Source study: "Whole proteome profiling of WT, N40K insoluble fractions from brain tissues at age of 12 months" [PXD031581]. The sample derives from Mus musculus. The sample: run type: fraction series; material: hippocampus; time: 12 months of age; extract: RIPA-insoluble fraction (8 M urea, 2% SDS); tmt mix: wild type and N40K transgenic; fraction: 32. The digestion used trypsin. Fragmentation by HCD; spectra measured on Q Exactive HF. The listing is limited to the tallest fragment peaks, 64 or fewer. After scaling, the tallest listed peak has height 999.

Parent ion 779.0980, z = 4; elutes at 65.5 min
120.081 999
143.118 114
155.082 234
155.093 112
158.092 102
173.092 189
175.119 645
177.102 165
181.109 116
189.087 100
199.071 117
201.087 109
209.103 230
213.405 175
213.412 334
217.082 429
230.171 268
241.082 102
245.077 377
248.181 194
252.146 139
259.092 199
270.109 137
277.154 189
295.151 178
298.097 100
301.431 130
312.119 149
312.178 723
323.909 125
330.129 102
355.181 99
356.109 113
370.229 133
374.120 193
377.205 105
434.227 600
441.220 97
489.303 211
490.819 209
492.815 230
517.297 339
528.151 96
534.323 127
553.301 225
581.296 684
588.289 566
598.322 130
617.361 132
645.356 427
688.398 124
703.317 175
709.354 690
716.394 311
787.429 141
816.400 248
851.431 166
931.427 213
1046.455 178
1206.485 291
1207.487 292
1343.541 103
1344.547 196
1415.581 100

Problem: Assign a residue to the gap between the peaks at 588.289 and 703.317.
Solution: Subtraction gives 115.028, which matches the residue mass of aspartate (D) (115.027).

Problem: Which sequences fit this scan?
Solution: [TMT6plex]-M[Oxidation]GFQAATDEEAVGFAHC[Carbamidomethyl]DDLDFEHR, almost certain, 99%

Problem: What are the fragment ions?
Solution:
- immonium F, 120.081
- int. AT-H2O, 155.082
- y1-NH3, 158.092
- int. AT, 173.092
- y1, 175.119
- int. AH-CO, 181.109
- int. TD-CO, 189.087
- int. TD-H2O, 199.071
- int. EA, 201.087
- int. AH, 209.103
- int. TD, 217.082
- whole tag, 230.171
- int. EE-H2O, 241.082
- int. DE, 245.077
- int. EE, 259.092
- y2-NH3, 295.151
- int. HC[Carbamidomethyl], 298.097
- int. EEA-H2O, 312.119
- y2, 312.178
- int. EEA, 330.129
- int. DEE-H2O, 356.109
- b2-CH4SO, 370.229
- int. DEE, 374.120
- b1, 377.205
- b2, 434.227
- y3, 441.220
- b3-CH4SO, 517.297
- int. HC[Carbamidomethyl]DD, 528.151
- a3, 553.301
- b3, 581.296
- y4, 588.289
- b4-CH4SO, 645.356
- y5, 703.317
- b4, 709.354
- b5-CH4SO, 716.394
- b6-CH4SO, 787.429
- y6, 816.400
- b6, 851.431
- y7, 931.427
- y8, 1046.455
- y9, 1206.485
- y9 isotope, 1207.487
- y10, 1343.541